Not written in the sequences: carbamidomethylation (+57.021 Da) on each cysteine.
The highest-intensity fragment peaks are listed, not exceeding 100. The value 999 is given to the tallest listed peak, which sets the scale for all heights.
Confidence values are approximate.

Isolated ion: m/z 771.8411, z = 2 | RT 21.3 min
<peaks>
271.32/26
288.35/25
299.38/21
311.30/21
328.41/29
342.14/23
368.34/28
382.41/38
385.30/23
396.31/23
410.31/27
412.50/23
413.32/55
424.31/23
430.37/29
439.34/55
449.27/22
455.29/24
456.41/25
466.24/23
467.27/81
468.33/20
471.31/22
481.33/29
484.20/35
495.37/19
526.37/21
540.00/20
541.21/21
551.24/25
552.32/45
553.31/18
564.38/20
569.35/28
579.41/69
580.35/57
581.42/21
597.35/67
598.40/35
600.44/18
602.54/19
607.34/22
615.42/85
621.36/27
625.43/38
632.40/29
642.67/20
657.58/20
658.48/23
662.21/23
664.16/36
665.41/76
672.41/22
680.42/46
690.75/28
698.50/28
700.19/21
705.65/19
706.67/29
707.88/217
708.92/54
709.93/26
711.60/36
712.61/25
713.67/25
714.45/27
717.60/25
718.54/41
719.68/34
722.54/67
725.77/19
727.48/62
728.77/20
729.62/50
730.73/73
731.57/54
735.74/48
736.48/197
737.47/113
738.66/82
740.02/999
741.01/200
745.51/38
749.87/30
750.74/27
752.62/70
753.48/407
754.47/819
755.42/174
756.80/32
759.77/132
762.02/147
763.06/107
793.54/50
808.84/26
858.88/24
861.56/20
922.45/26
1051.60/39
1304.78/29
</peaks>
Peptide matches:
- SQM[+15.9949]EEEKTEM[+15.9949]IR (90%)
Mods: oxidation on M3 and oxidation on M10
Chemical formula: C60H103N17O26S2
Share of listed intensity explained: 4%
Backbone bonds with an ion: 6 of 11
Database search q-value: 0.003
Residues the ladder does not order: S1-E4, E9-M10, I11-R12
Assignments: y2 at 288.35 | y4 at 564.38 | y5 at 665.41 | y6 at 793.54 | y7 at 922.45 | y8 at 1051.60 | b5 at 621.36

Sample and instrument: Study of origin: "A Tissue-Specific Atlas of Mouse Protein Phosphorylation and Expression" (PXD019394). Taxon: Mus musculus. Experimental condition: run type: fraction series; material: brain; extract: whole proteome, in-gel tryptic digest; fraction: 4. Proteins were cut into peptides with trypsin. Tandem mass spectra were obtained on LTQ Orbitrap by means of CID fragmentation. MS2 resolution: low (0.5 m/z tolerance).